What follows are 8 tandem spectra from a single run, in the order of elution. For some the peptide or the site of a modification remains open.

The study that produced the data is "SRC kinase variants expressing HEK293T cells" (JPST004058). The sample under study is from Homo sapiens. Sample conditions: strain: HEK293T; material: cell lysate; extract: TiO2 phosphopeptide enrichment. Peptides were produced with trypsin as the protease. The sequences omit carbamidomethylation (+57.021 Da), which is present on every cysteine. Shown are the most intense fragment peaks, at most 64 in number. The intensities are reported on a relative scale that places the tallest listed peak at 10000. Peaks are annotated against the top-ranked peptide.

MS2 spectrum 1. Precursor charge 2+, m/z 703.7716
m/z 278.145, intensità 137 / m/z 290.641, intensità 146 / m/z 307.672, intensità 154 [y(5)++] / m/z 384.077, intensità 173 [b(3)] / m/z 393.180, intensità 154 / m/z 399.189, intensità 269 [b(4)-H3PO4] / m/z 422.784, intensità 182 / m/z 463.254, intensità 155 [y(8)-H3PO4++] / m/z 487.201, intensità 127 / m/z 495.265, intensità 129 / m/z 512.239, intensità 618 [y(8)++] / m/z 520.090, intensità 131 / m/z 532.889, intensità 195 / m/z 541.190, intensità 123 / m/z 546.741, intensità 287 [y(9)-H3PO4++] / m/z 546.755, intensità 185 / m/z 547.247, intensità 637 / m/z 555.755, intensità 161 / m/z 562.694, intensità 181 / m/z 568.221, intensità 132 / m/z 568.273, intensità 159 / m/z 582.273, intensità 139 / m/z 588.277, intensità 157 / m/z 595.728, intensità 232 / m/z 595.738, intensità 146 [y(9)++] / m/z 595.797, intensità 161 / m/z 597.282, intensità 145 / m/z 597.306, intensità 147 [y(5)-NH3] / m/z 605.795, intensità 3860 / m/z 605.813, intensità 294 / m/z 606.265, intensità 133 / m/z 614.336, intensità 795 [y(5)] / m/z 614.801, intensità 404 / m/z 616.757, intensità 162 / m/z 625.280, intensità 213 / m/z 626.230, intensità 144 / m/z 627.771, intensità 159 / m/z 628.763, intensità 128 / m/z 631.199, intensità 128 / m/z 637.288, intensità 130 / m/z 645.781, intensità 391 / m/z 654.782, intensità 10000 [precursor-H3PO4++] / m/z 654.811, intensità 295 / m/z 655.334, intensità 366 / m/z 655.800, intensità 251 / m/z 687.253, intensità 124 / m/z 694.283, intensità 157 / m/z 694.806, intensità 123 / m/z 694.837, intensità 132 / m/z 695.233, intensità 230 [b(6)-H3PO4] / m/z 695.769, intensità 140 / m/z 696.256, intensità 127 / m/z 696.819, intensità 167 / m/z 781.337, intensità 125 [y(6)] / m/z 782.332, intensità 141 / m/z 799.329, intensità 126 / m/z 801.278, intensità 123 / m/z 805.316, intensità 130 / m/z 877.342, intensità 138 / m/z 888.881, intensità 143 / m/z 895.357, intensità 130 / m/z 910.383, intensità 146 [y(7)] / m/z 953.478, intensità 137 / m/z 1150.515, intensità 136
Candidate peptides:
1) SES(+79.97)LES(+79.97)PRGER (prob. 70%)
2) S(+79.97)ESLES(+79.97)PRGER (prob. 25%)
Localization is not certain.
From protein: Rho guanine nucleotide exchange factor 2 (ARHGEF2, Q92974)

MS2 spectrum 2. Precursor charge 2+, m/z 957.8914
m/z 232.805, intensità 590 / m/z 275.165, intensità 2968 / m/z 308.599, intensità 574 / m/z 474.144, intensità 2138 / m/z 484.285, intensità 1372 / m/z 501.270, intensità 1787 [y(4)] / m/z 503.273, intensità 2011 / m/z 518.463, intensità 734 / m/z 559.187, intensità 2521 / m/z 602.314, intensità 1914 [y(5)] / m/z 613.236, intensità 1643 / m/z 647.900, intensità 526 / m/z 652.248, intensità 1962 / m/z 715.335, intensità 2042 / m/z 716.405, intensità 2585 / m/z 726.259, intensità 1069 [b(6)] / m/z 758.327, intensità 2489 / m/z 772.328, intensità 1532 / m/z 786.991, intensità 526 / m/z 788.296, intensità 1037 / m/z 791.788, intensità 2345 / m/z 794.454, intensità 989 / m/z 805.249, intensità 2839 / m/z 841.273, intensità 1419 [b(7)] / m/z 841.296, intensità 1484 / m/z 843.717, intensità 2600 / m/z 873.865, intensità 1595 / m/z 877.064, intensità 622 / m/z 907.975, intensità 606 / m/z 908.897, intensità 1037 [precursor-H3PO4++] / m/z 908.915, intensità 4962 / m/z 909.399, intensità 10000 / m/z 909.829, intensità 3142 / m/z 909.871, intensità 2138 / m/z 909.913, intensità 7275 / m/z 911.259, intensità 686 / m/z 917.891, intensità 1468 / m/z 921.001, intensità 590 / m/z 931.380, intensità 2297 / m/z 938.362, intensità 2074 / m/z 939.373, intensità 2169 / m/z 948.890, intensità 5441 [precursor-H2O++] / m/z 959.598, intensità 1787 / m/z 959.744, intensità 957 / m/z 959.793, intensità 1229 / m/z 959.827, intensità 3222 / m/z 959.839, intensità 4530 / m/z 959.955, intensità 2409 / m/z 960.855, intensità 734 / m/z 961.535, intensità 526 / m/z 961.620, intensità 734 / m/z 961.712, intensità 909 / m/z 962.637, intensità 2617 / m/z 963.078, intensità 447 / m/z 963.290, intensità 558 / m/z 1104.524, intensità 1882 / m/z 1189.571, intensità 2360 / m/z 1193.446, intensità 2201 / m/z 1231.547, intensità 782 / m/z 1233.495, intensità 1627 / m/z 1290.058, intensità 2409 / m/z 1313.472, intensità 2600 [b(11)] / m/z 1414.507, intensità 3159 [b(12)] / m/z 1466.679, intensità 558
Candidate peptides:
1) S(+79.97)RSSNNDDEDLTPEQK (prob. 55%)
2) SRSS(+79.97)NNDDEDLTPEQK (prob. 20%)
3) SRS(+79.97)SNNDDEDLTPEQK (prob. 15%)
Localization is not certain.

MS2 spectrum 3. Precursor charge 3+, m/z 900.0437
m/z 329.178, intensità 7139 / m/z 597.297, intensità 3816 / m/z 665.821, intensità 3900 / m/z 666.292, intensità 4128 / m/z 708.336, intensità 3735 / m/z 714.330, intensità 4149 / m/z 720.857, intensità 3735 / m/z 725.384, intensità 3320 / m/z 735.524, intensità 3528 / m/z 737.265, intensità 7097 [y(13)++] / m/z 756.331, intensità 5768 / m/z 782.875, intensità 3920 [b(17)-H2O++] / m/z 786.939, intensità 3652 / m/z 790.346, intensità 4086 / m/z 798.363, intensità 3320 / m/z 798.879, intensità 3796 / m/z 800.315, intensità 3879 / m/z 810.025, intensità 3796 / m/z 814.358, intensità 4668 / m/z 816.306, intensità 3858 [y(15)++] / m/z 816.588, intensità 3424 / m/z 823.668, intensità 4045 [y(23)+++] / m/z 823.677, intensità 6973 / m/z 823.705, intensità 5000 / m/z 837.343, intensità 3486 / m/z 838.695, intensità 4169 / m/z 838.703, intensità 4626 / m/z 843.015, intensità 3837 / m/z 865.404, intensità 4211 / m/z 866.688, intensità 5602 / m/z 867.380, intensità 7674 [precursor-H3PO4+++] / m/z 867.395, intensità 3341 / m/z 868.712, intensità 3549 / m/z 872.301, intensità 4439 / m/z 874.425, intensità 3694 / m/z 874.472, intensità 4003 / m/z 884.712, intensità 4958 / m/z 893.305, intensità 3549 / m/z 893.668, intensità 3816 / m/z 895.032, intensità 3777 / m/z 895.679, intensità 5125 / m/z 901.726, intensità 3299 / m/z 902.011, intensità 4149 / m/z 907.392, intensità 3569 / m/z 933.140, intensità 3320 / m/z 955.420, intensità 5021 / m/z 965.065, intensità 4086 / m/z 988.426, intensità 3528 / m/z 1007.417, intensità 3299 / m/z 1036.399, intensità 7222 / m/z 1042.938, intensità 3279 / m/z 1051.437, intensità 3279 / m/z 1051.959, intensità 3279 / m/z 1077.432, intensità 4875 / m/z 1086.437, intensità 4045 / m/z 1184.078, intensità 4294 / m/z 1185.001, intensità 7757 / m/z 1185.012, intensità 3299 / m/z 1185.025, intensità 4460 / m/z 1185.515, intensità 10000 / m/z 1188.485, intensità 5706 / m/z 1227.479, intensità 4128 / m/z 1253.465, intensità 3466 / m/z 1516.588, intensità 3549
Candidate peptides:
1) ATGPPSQNSNIGTGRGSEGDCS(+79.97)PEDK (prob. 40%)
2) ATGPPSQNSNIGTGRGS(+79.97)EGDCSPEDK (prob. 15%)
Localization is not certain.

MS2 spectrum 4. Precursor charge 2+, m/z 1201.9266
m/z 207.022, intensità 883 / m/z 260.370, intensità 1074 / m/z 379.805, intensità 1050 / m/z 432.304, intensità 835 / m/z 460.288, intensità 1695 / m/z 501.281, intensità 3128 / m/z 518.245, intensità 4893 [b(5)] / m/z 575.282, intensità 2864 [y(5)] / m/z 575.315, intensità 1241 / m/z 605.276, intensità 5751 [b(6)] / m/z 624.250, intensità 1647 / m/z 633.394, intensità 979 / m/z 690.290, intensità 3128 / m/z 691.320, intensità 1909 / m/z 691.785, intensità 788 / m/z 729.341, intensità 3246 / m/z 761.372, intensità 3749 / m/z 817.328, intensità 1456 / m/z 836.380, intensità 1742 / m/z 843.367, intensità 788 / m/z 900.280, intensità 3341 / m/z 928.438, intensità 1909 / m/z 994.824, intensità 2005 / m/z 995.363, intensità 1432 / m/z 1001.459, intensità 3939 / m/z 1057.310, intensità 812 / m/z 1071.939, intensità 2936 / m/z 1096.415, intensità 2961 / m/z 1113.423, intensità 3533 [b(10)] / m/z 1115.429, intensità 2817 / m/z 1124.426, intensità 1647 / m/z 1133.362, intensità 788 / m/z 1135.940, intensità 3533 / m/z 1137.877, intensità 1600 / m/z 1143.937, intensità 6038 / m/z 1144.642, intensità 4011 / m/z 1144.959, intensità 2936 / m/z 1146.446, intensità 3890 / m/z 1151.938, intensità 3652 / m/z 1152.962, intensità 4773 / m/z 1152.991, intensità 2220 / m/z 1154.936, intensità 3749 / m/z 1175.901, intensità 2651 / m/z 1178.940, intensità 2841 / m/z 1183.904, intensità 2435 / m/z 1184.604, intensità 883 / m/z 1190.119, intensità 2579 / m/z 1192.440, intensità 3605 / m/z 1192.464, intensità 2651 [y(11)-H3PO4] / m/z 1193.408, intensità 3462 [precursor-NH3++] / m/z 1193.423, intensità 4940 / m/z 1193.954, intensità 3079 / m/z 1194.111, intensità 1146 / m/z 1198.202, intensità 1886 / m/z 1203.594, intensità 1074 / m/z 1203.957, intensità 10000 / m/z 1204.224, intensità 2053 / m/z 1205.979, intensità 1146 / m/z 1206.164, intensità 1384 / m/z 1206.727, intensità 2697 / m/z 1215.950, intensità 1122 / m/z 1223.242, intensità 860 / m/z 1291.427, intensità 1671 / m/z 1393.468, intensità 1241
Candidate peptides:
1) ESSITSCCSTSS(+79.97)CDADDEGVR (prob. 35%)
2) ESSITSCCSTS(+79.97)SCDADDEGVR (prob. 20%)
Localization is not certain.

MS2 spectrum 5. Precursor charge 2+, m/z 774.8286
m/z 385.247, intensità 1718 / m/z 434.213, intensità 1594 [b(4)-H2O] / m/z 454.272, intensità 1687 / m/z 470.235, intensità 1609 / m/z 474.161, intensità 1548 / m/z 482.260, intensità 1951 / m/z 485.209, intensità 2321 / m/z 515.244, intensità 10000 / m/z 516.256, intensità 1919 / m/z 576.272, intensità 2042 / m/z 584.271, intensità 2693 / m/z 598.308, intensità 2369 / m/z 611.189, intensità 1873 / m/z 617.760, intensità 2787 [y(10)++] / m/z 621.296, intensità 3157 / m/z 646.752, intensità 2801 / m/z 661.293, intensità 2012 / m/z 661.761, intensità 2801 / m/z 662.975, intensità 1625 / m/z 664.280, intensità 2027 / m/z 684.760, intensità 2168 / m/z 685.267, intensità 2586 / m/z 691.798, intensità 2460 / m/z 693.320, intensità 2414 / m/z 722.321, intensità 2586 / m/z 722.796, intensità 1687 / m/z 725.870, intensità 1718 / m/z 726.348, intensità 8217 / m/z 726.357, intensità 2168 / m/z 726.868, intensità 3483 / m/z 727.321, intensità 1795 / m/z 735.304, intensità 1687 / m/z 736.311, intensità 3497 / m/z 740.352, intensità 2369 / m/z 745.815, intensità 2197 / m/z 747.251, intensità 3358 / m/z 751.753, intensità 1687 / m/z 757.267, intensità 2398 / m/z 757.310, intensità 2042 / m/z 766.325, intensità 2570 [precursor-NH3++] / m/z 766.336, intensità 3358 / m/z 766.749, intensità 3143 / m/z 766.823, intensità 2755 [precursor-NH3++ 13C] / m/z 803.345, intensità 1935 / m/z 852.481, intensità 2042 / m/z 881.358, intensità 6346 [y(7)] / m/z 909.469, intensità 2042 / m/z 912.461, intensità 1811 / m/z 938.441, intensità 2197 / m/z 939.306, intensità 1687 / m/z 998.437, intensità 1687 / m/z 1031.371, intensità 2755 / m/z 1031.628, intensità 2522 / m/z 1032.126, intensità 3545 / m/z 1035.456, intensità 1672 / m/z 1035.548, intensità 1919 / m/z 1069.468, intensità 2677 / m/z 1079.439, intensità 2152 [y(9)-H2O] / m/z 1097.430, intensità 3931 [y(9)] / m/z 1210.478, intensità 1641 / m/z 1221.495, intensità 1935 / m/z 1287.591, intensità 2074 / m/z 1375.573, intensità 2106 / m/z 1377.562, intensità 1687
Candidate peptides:
1) NISHDTFGTTY(+79.97)GR (prob. 85%)
Precursor mass error: +1.3 ppm | Share of listed intensity explained: 14% | From protein: Ribosome production factor 2 homolog (RPF2, Q9H7B2) | Order not shown by the fragments: N1-S3, D5-T6, F7-R13

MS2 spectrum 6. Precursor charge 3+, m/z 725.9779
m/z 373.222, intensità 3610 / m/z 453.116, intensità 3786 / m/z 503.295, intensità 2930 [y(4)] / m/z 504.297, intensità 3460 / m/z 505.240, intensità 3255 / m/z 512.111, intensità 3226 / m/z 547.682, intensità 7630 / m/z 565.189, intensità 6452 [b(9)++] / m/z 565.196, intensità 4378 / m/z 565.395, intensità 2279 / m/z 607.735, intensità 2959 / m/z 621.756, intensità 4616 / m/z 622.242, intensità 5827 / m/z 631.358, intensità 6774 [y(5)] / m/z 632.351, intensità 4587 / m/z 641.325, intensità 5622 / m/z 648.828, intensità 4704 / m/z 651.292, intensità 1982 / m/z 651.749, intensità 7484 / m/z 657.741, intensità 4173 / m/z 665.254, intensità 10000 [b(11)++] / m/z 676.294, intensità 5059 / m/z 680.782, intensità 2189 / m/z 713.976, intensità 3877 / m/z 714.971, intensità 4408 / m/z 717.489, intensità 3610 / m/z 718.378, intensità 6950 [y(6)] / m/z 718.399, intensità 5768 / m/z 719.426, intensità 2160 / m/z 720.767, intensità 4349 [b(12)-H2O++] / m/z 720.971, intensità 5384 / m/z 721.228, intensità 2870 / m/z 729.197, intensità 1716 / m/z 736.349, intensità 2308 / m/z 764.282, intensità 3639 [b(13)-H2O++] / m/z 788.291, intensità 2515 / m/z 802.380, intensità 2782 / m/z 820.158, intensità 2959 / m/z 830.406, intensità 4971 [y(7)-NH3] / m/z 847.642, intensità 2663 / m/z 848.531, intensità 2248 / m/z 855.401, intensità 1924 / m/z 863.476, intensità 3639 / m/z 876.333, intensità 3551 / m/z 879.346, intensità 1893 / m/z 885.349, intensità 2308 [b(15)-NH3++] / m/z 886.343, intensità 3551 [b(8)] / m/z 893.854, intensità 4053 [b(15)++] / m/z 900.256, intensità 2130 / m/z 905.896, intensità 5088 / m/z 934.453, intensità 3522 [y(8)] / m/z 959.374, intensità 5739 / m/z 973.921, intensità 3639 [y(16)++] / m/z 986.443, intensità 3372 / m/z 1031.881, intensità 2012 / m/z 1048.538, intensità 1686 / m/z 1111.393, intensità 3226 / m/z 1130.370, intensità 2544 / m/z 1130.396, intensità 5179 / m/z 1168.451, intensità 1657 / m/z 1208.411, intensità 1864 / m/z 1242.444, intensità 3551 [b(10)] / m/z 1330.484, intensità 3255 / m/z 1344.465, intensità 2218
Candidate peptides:
1) TQHSCGNTY(+79.97)LSESQIQSR (prob. 98%)
Precursor mass error: +3.1 ppm | Share of listed intensity explained: 27% | From protein: Zinc finger protein 227 (ZNF227, Q86WZ6) | Order not shown by the fragments: T1-Q2, H3-T8, Q16-R18

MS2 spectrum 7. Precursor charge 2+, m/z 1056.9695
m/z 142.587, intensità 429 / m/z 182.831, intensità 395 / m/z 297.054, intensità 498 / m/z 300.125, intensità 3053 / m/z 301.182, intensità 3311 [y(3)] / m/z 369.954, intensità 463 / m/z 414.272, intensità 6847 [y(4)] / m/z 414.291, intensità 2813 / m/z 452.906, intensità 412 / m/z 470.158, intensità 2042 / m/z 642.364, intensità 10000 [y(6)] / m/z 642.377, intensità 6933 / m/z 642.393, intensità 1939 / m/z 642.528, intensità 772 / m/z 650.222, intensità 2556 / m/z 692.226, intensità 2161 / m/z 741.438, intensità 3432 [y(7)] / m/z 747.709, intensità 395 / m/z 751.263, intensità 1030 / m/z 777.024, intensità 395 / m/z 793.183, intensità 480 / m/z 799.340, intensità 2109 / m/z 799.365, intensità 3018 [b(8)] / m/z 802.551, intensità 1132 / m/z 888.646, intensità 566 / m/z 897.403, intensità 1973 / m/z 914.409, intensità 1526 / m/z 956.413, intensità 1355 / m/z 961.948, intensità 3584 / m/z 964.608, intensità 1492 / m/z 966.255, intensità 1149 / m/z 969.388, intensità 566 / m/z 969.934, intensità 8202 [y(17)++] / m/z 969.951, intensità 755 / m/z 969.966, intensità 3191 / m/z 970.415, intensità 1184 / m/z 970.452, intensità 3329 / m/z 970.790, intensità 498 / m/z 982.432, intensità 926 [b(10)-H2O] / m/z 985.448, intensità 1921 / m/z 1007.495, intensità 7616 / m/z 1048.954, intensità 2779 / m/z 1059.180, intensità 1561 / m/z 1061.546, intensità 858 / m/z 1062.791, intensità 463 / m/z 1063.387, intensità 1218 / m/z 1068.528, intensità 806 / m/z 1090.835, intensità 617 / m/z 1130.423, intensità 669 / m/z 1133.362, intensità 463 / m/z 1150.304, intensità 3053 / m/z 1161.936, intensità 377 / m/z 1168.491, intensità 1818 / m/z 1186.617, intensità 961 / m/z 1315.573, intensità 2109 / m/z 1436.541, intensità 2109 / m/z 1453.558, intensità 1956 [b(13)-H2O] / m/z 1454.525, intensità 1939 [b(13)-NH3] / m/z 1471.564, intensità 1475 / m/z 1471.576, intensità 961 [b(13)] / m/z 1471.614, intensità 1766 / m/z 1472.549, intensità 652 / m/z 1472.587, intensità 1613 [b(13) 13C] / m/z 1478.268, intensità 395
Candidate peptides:
1) SSPLGQNDNSEY(+79.97)VPMLPGK (prob. 45%)
2) SSPLGQNDNS(+79.97)EYVPMLPGK (prob. 45%)
Localization is not certain.
From protein: Insulin receptor substrate 4 (IRS4, O14654)

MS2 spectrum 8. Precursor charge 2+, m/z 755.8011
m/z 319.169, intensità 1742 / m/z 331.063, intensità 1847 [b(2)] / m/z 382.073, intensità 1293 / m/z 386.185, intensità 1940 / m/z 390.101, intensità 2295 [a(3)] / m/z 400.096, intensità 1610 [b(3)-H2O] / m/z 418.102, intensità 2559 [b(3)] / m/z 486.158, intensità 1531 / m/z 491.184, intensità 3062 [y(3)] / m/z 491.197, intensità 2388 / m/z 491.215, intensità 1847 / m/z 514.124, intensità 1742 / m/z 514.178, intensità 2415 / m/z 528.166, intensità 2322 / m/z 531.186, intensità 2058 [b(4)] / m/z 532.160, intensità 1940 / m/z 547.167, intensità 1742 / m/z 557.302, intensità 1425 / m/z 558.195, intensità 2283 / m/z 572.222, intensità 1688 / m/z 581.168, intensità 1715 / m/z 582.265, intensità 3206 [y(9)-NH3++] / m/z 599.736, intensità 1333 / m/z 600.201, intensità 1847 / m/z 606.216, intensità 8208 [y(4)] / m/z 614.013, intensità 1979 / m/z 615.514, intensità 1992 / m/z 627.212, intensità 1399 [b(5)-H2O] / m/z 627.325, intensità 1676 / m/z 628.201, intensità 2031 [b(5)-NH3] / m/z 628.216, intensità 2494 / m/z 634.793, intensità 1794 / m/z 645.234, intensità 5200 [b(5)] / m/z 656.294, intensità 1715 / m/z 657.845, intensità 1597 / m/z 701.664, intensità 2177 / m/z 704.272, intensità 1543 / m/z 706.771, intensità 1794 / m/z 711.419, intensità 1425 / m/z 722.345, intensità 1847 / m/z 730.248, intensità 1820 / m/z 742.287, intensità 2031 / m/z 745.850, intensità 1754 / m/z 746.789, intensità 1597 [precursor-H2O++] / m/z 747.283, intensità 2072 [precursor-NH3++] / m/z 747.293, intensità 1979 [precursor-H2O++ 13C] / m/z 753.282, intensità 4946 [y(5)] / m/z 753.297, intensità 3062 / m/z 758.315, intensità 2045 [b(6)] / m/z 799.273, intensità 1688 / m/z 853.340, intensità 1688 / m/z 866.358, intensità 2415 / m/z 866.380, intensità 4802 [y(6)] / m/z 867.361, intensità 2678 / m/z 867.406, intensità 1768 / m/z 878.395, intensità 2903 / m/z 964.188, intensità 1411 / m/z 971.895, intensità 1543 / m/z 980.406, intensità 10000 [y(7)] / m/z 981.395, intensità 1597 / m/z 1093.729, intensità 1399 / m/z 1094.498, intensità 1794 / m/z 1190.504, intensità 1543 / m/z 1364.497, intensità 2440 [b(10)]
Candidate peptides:
1) Y(+79.97)SSLNLFDTY(+79.97)K (prob. 99%)
Precursor mass error: +3.1 ppm | Share of listed intensity explained: 43% | From protein: Protein PRRC2A (PRRC2A, P48634) | Order not shown by the fragments: Y1-S2, T9-Y10